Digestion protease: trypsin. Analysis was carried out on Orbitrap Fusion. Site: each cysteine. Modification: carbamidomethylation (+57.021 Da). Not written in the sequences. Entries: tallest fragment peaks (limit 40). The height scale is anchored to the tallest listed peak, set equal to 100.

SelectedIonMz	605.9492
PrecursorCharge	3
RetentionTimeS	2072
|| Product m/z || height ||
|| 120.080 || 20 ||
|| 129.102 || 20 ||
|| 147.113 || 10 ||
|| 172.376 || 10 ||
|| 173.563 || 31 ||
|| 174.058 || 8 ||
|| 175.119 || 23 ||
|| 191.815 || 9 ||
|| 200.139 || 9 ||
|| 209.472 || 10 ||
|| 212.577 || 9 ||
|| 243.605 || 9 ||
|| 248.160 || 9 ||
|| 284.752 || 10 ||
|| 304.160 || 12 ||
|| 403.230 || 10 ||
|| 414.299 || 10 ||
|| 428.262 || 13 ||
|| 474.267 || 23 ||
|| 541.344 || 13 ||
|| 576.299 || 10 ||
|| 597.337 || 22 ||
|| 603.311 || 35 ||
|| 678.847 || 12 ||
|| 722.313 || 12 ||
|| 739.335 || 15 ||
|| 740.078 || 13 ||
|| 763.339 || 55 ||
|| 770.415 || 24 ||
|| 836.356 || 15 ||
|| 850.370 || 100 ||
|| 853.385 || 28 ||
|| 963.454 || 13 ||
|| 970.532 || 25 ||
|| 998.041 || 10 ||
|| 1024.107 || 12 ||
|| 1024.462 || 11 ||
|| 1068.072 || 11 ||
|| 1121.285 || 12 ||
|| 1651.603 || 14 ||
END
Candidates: {"NKSFFDNISCEAVER": "secure, 99%"}
Modified residues: only the fixed ones | Elemental formula: C77H118N22O27S | Monoisotopic mass: 1814.8257 Da | Mass error: +0.0 ppm | Share of listed intensity explained: 50% | Bond coverage: 9 of 14
Fragment ions: 850.370 = y7; 763.339 = y6; 603.311 = y5; 853.385 = b7; 474.267 = y4; 175.119 = y1; 120.080 = Imm-F; 739.335 = b6; 836.356 = b7-NH3; 963.454 = y8; 722.313 = b6-NH3; 304.160 = y2; 403.230 = y3